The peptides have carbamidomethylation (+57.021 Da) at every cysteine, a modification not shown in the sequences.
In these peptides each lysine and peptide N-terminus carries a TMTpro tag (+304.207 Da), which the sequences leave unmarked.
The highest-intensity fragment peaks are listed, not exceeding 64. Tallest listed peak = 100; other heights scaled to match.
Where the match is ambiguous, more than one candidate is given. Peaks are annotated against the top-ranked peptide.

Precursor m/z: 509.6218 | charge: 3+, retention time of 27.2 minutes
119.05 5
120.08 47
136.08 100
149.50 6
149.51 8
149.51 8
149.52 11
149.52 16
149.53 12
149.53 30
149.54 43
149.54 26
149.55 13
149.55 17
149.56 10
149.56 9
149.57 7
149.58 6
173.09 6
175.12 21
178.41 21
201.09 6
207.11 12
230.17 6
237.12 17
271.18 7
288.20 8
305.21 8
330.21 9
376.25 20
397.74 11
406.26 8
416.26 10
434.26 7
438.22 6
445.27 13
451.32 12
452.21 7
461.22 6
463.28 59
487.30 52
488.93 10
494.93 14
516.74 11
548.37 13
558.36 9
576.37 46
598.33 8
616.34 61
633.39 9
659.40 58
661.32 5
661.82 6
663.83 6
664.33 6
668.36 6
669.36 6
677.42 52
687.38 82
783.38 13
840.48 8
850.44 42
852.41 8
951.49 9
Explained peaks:
136.08	immonium Y
173.09	internal-AE-CO
175.12	y(1)
201.09	internal-AE
271.18	y(2)-NH3
288.20	y(2)
305.21	cleaved tag
376.25	b(1)
416.26	y(3)
445.27	b(2)-H2O
463.28	b(2)
487.30	y(4)
548.37	a(3)
558.36	b(3)-H2O
576.37	b(3)
598.33	y(5)-H2O
616.34	y(5)
659.40	b(4)-H2O
669.36	y(6)-H2O
677.42	b(4)
687.38	y(6)
840.48	b(5)
850.44	y(7)
951.49	y(8)
Proposed peptide: ASLTYAEAQLR, secure
Elemental formula: C61[13C]7H112N16[15N]2O21 | Monoisotopic mass: 1525.8425 Da | Intensity explained: 59% | Backbone bonds with an ion: 10 of 10 | Protein match: Exosome complex exonuclease RRP44 (DIS3, Q9Y2L1) | Protein's organism: Homo sapiens | Neutral mass: 1525.844 Da

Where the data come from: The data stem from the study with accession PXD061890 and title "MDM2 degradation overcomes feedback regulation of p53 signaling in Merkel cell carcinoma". Derived from Homo sapiens. The protease used was trypsin. The measurements used Orbitrap Fusion Lumos as the mass spectrometer and HCD for fragmentation.